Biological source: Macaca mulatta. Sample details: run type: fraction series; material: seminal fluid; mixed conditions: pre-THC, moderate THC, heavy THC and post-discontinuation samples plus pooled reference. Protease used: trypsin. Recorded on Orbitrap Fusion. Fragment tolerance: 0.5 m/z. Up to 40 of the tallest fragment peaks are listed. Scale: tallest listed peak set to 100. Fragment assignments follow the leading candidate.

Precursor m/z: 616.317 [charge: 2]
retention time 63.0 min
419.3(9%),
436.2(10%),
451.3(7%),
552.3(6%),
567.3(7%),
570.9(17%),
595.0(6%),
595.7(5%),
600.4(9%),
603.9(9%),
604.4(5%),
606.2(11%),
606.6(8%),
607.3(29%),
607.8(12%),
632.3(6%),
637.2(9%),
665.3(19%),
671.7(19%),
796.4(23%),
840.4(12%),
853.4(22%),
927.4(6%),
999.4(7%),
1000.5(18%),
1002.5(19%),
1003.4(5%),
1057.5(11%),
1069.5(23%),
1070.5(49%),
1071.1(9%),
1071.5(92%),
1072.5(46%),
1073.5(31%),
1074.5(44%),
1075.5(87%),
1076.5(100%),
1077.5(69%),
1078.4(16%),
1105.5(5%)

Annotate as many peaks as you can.
436.2 -> y4 | 567.3 -> y5 | 840.4 -> y7 | 552.3 -> b2 | 665.3 -> b3 | 796.4 -> b4 | 853.4 -> b5 | 1000.5 -> b6 | 1057.5 -> b7 | 607.3 -> p-H2O^2

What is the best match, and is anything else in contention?
[TMTpro]-SC[Carbamidomethyl]LMGFGR 0.99

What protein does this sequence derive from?
Defensin beta 129 (DEFB129, A0A5F7ZCK1), residues 26 to 33; number of other genes with the same peptide: 1.